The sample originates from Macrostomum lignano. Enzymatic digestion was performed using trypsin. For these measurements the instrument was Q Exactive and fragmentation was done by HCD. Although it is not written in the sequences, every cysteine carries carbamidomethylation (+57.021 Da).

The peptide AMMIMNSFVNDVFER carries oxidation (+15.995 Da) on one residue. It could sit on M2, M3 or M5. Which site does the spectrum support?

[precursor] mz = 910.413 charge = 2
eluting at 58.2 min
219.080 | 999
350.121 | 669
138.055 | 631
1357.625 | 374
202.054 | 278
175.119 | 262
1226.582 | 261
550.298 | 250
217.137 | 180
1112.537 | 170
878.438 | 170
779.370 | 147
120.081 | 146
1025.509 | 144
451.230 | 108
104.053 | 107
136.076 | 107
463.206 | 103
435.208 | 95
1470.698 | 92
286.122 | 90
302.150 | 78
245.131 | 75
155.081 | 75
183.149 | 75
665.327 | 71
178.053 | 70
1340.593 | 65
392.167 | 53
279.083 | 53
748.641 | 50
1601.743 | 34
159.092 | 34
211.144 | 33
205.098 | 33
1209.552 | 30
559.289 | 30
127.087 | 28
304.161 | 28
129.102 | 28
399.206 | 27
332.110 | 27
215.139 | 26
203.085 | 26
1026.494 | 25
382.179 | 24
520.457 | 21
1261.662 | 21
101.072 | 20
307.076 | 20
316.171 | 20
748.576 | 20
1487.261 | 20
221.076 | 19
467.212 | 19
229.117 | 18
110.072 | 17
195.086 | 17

Checked against b2 at 219.080 and y13 at 1601.743: M2 fits, no fit for M3. b2 at 219.080, b3 at 350.121 and y11 at 1357.625 will fit M2 but will not fit M5. The site turns out to be M2: AM[Oxidation]MIMNSFVNDVFER.

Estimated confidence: firm
Peak annotations:
219.080: b2
350.121: b3
1357.625: y11
175.119: y1
1226.582: y10
550.298: y4
217.137: int. MI-CO
1112.537: y9
878.438: y7
779.370: y6
120.081: F immonium
1025.509: y8
451.230: y3
104.053: M immonium
463.206: b4
435.208: a4
1470.698: y12
286.122: b3-CH4SO
245.131: int. MI
155.081: b2-CH4SO
665.327: y5
1340.593: y11-NH3
392.167: int. M[Oxidation]MI
279.083: int. M[Oxidation]M
1601.743: y13
1209.552: y10-NH3
304.161: y2
399.206: b4-CH4SO
332.110: b3-H2O